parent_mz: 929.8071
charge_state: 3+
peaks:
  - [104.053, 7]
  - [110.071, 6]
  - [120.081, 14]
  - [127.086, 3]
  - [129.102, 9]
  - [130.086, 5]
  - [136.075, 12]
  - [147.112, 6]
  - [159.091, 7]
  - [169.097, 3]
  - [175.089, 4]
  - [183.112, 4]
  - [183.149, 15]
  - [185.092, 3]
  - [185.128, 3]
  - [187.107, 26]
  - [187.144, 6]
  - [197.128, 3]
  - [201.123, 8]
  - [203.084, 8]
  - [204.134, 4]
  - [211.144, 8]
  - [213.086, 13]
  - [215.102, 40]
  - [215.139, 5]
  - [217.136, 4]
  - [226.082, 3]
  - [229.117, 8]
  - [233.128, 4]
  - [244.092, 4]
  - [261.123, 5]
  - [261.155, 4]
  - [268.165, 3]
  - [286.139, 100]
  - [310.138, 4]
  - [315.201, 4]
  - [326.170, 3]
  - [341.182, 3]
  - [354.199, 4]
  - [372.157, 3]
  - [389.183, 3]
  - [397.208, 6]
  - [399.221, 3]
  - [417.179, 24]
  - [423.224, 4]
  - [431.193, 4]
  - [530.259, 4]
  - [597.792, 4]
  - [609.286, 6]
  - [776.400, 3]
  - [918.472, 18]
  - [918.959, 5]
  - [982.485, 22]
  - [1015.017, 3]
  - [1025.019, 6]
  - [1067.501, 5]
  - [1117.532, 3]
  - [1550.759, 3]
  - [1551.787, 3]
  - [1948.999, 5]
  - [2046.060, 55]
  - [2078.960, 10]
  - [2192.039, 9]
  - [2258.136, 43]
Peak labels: {"147.11": "y1", "204.13": "y2", "918.47": "y17++", "1949.00": "y18", "2046.06": "y19", "2258.14": "y21", "215.10": "b2", "286.14": "b3", "417.18": "b4", "530.26": "b5", "129.10": "y1-H2O", "130.09": "y1-NH3", "1015.02": "y19-NH3++", "187.11": "a2", "389.18": "a4", "175.09": "internal AM-CO", "183.11": "internal VT-H2O", "183.15": "internal LP-CO", "185.09": "internal PS", "201.12": "internal VT", "203.08": "internal AM", "211.14": "internal LP", "213.09": "internal PD", "229.12": "internal EV", "268.17": "internal PIG", "310.14": "internal PDP", "326.17": "internal LPD", "397.21": "internal PIGE", "399.22": "internal IGEV", "423.22": "internal LPDP", "609.29": "internal PDPIGE", "104.05": "immonium M", "120.08": "immonium F"}
Potential peptides:
1. DVAMLPDPIGEVTDMTFRPSGIQLGK 90%
Error: +0.4 ppm
Backbone bonds with an ion: 9 of 25
Observed mass: 2786.399 Da
Stretches of unproven order: D1-V2, P6-D7, G10-L24

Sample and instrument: Protease for the digest: trypsin. Instrument of acquisition: Q Exactive. Fragment peaks have been charge-reduced to 1+ wherever their charge could be determined.